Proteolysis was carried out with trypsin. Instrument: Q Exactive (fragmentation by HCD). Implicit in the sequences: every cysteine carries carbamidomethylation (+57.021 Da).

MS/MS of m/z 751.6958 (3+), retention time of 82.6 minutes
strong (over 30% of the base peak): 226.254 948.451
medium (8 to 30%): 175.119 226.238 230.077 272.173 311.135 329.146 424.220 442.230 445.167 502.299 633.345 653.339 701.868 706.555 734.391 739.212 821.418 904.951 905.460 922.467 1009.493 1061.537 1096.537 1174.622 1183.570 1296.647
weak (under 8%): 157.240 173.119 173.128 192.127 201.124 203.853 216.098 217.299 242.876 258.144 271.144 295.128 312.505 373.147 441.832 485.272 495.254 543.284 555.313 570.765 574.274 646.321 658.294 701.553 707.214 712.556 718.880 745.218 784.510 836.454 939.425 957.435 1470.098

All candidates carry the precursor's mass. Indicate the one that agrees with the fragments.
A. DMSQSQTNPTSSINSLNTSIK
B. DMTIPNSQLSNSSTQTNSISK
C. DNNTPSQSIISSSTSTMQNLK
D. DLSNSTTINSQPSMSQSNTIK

Choice C (DNNTPSQSIISSSTSTMQNLK). Matching the b and y ions to the spectrum gives 0 for A, 0 for B, 13 for C and 0 for D.

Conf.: very strong, 99%
Assigned peaks: 502.30 y4, 633.35 y5 +M, 734.39 y6 +T, 821.42 y7 +S, 922.47 y8 +T, 1009.49 y9 +S, 1096.54 y10 +S, 1183.57 y11 +S, 1296.65 y12 +I, 904.95 y17 2+, 230.08 b2 +DN, 445.17 b4 +NT, 957.44 b9, 485.27 y4-NH3, 939.43 b9-H2O, 905.46 y17 2+ isotope